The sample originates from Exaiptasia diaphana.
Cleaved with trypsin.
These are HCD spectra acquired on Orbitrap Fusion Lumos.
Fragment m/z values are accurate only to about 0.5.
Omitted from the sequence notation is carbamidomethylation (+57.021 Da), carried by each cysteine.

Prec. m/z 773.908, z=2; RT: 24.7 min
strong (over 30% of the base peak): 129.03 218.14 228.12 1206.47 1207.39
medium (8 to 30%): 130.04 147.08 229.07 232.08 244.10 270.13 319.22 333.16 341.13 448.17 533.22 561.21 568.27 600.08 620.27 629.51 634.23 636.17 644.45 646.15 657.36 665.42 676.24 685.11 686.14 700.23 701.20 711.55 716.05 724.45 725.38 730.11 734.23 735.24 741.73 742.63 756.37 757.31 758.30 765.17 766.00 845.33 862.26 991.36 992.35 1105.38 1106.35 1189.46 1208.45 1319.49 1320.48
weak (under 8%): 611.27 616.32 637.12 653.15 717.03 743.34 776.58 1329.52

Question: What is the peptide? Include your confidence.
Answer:
1. VKITNEQNSSLDAK, confident

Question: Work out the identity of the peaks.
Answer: 147.08 = y1; 218.14 = y2; 333.16 = y3; 533.22 = y5; 620.27 = y6; 734.23 = y7; 862.26 = y8; 991.36 = y9; 1105.38 = y10; 1206.47 = y11; 1319.49 = y12; 724.45 = y13++; 228.12 = b2; 341.13 = b3; 1329.52 = b12; 665.42 = b12++; 129.03 = y1-H2O; 845.33 = y8-NH3; 1189.46 = y11-NH3; 657.36 = a6; 735.24 = y7 isotope; 992.35 = y9 isotope; 1106.35 = y10 isotope